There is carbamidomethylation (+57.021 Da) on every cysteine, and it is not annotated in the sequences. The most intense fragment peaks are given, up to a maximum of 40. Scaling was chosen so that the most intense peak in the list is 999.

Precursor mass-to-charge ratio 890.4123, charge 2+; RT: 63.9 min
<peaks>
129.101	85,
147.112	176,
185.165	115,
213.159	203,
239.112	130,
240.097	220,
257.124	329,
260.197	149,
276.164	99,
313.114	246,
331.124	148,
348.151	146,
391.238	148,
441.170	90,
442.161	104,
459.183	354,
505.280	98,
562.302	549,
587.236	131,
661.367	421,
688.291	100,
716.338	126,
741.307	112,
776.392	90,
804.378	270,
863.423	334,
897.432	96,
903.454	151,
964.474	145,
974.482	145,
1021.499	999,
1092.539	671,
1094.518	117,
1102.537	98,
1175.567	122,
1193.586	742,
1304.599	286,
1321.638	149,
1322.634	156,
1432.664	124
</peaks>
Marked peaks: 147.112: y1+, 260.197: y2+, 391.238: y3+, 505.280: y4+, 562.302: y5+, 661.367: y6+, 776.392: y7+, 863.423: y8+, 964.474: y9+, 1021.499: y10+, 1092.539: y11+, 1193.586: y12+, 1321.638: y13+, 331.124: b3+, 459.183: b4+, 587.236: b5+, 688.291: b6+, 129.101: y1-H2O+, 1175.567: y12-H2O+, 1304.599: y13-NH3+, 1432.664: y14-NH3+, 716.338: y14-H2O++, 313.114: b3-H2O+, 441.170: b4-H2O+, 442.161: b4-NH3+, 741.307: b7-H2O+, 257.124: internal QQ, 1322.634: y13+ 13C
First choice: DSQQQTAGTSDVGNMIK
Estimated confidence: 0.99
Chemical formula: C70H118N22O30S; Calculated monoisotopic mass: 1778.8105 Da; Precursor error: -0.2 ppm; Backbone bonds with an ion: 14 of 16; Taxon: Bacillus atrophaeus; Order not shown by the fragments: D1-Q3

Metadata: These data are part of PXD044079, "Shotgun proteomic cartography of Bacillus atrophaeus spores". The sample is from Bacillus atrophaeus ATCC 9372. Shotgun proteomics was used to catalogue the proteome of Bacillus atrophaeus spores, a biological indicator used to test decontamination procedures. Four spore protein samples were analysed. Digestion enzyme: trypsin. These spectra were measured on Q Exactive HF.